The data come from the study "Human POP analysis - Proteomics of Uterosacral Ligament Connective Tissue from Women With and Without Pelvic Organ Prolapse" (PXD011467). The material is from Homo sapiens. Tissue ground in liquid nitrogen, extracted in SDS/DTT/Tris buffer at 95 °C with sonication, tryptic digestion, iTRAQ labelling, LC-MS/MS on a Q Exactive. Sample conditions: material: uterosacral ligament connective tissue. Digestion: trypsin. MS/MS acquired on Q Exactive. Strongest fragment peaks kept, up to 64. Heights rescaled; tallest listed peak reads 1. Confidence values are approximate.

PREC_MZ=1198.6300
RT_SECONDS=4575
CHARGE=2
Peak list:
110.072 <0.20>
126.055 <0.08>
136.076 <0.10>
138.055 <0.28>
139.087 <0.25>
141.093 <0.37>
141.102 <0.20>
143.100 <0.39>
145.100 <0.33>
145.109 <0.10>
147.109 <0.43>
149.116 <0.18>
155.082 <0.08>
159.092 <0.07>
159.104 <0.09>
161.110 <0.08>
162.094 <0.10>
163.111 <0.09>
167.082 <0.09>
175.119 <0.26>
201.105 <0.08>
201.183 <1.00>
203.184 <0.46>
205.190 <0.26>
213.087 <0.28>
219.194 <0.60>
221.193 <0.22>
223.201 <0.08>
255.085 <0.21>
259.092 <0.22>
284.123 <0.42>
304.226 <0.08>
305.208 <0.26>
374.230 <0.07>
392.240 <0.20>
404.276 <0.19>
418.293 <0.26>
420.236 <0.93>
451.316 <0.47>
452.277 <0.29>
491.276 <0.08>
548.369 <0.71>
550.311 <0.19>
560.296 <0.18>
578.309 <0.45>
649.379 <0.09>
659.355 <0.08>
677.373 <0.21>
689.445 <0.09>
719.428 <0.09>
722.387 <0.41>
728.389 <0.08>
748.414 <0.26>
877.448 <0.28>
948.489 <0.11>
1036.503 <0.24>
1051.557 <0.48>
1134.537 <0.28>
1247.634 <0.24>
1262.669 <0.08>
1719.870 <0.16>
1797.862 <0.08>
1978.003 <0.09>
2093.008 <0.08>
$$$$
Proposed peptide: [+304.2054]-DASVAEAWLLGQEPYLSSR
Confidence: fairly high, 90%
Calculated monoisotopic mass: 2395.2326 Da
Precursor mass error: +5.3 ppm
Matched intensity: 30%
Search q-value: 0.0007
From protein: Spectrin beta chain, non-erythrocytic 1 (SPTBN1, Q01082)
Position in protein: 2025-2043
Measured neutral mass: 2395.245 Da
Fragment annotation: 420.236 = b1+, 578.309 = b3+, 722.387 = y6+, 877.448 = b6+, 748.414 = b5+, 175.119 = y1+, 1036.503 = y9+, 1247.634 = b9+, 677.373 = b4+, 392.240 = a1+, 550.311 = a3+, 560.296 = b3-H2O+, 1719.870 = y15+, 948.489 = b7+, 136.076 = immonium Y, 649.379 = a4+, 1262.669 = y11+, 659.355 = b4-H2O+, 491.276 = b2+, 159.092 = immonium W